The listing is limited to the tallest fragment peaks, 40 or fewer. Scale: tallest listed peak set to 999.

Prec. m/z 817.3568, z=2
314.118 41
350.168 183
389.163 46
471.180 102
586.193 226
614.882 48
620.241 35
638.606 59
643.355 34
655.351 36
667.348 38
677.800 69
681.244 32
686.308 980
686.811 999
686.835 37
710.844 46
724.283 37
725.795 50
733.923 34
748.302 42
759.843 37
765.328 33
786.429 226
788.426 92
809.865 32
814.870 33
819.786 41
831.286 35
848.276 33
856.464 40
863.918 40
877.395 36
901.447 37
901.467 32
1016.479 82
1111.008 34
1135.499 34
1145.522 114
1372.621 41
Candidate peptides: {"DFPEEDDPTNWLR": 0.99}
Formula: C72H100N18O26; Calculated monoisotopic mass: 1632.7056 Da; Precursor mass error: -4.0 ppm; Share of listed intensity explained: 63%; Cleavages seen: 6 of 12; Source protein: Neutrophil cytosol factor 4 (NCF4, Q15080); Precursor neutral mass: 1632.699 Da
Annotation: 686.811 is y11++ 13C, 686.308 is y11++, 786.429 is y6, 1145.522 is y9, 471.180 is b4-H2O, 1016.479 is y8, 677.800 is y11-NH3++, 901.447 is y7, 759.843 is y12++

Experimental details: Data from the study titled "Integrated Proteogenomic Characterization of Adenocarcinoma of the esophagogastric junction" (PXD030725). Source organism: Homo sapiens. Experimental condition: material: esophagogastric junction tissue. Digestion enzyme: trypsin. Measurements were performed with autoflex as the instrument.